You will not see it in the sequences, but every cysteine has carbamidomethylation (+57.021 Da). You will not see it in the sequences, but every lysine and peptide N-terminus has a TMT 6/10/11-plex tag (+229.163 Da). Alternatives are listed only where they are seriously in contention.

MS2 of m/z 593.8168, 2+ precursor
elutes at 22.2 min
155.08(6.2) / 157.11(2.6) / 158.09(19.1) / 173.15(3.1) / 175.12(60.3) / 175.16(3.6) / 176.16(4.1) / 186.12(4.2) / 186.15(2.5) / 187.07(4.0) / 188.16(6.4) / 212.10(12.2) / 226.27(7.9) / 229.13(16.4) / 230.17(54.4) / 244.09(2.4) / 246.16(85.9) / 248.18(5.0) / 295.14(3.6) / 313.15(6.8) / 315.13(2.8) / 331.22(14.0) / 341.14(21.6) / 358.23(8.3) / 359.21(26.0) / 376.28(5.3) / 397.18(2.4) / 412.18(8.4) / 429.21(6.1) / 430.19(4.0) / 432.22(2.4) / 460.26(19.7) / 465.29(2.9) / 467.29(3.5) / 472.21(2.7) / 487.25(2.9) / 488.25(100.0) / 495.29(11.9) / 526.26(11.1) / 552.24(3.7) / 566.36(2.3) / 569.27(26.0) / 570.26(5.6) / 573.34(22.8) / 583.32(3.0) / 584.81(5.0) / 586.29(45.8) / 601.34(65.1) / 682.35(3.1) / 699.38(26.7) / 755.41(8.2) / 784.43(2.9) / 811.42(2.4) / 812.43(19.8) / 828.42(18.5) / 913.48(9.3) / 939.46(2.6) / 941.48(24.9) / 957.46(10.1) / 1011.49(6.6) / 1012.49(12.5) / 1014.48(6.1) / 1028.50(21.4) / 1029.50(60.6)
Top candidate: EEIPGGEAR
Conf.: high, 99%
Other possibilities: none close
Modifications: only the fixed ones; Calculated mass: 1185.6193 Da; Error: -0.2 ppm; Matched intensity: 75%; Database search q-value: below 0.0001; Observed mass: 1185.619 Da; Residues whose order the peaks leave open: P4-G5
Labelled peaks:
155.08	int. PG
157.11	y1-H2O
158.09	y1-NH3
175.12	y1
187.07	int. GE
212.10	int. PGG
229.13	y2-NH3
230.17	cleaved tag
244.09	int. GGE
246.16	y2
315.13	int. GGEA
331.22	a1
341.14	int. PGGE
359.21	b1
412.18	int. PGGEA
432.22	y4
460.26	a2
472.21	y5-NH3
488.25	b2
569.27	y6-NH3
573.34	a3
583.32	b3-H2O
584.81	parent-H2O++
586.29	y6
601.34	b3
682.35	y7-NH3
699.38	y7
755.41	b5
812.43	b6
828.42	y8
913.48	a7
941.48	b7

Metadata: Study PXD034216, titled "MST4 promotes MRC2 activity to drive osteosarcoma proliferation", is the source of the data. organism=Homo sapiens. Sample conditions: strain: SaOS-2; material: osteosarcoma cells; tmt mix: MST4 overexpression and empty vector control, three replicates each. For digestion, trypsin was used. Instrument: Orbitrap Fusion; fragmentation: HCD.